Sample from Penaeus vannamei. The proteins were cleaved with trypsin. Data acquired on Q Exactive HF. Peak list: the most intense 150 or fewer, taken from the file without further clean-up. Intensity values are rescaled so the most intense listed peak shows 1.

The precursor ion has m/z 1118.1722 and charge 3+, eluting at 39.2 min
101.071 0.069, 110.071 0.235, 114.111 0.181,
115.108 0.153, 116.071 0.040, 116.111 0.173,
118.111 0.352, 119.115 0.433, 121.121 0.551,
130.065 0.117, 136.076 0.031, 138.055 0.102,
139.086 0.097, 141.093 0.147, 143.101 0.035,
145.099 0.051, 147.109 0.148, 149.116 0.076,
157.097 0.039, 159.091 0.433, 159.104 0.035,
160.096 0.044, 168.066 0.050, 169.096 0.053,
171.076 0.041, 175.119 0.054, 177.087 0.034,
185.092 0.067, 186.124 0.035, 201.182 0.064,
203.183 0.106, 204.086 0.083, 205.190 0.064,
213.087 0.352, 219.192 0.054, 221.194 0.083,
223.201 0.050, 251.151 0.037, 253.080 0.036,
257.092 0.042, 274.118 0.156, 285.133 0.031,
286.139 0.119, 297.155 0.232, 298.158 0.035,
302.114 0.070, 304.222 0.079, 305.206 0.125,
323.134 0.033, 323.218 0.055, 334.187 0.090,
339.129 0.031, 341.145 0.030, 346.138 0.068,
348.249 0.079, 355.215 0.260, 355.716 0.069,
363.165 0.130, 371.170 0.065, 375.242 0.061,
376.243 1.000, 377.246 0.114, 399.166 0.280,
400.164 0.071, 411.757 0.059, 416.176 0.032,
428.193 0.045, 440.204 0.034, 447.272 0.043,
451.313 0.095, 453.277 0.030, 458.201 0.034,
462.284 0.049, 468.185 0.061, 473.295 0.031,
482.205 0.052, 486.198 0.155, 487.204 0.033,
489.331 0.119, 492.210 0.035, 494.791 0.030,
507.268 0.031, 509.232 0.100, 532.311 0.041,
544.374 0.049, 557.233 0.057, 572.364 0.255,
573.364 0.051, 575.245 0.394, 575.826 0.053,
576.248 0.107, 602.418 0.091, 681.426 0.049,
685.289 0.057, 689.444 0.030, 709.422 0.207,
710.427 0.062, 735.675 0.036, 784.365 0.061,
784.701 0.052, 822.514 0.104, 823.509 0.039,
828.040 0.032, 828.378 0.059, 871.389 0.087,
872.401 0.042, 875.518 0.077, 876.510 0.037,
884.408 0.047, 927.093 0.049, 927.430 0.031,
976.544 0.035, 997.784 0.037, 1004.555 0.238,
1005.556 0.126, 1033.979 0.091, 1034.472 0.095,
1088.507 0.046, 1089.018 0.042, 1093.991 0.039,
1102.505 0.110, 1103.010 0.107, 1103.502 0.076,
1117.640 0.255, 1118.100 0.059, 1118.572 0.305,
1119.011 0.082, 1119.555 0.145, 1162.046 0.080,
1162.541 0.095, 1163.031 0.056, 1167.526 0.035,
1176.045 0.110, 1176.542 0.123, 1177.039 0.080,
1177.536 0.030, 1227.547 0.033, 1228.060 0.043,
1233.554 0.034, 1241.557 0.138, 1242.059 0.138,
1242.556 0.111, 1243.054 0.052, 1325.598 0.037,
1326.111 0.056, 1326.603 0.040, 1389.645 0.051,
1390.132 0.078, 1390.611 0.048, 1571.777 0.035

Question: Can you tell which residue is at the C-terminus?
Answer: Alanine [A].

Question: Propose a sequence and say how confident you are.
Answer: (+304.21)-APVHITTGSAGC(+57.02)DENHDHFMPAQPDWSA (confident, 99%)

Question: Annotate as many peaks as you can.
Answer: 376.243 b1, 121.121 reporter, 159.091 imm W, 119.115 reporter, 575.245 y5, 118.111 reporter, 213.087 int. PD, 399.166 int. PDW, 355.215 b4++, 572.364 b3, 110.071 imm H, 297.155 int. PAQ, 709.422 b4, 114.111 reporter, 116.111 reporter, 274.118 int. WS, 486.198 int. PDWS, 115.108 reporter, 1241.557 b20++, 1242.059 b20++ 13C, 363.165 y3, 1176.542 b19++ 13C, 377.246 b1 13C, 1242.556 b20++ 13C2, 1176.045 b19++, 1102.505 b18++, 1103.010 b18++ 13C, 576.248 y5 13C, 822.514 b5, 509.232 int. PAQPD, 1034.472 b17++ 13C, 1033.979 b17++, 334.187 int. PVH, 871.389 y8, 1177.039 b19++ 13C2, 348.249 a1, 302.114 int. DW, 101.071 imm Q, 355.716 b4++ 13C, 185.092 int. PD-CO, 710.427 b4 13C, 411.757 b5++, 685.289 y6-H2O, 557.233 y5-H2O, 169.096 int. PA, 575.826 b9-H2O++, 1243.054 b20++ 13C3, 573.364 b3 13C, 1389.645 b23++, 544.374 a3, 462.284 b6++, 428.193 int. MPAQ, 160.096 imm W 13C, 447.272 int. PVHI, 532.311 b8-H2O++, 1093.991 b18-NH3++, 1325.598 b22++, 251.151 int. HI, 298.158 int. PAQ 13C, 1167.526 b19-NH3++, 1571.777 b13, 177.087 y2, 487.204 int. PDWS 13C, 416.176 int. HFM, 285.133 int. HF, 473.295 b2, 341.145 int. QPD, 453.277 b6-H2O++, 1177.536 b19++ 13C3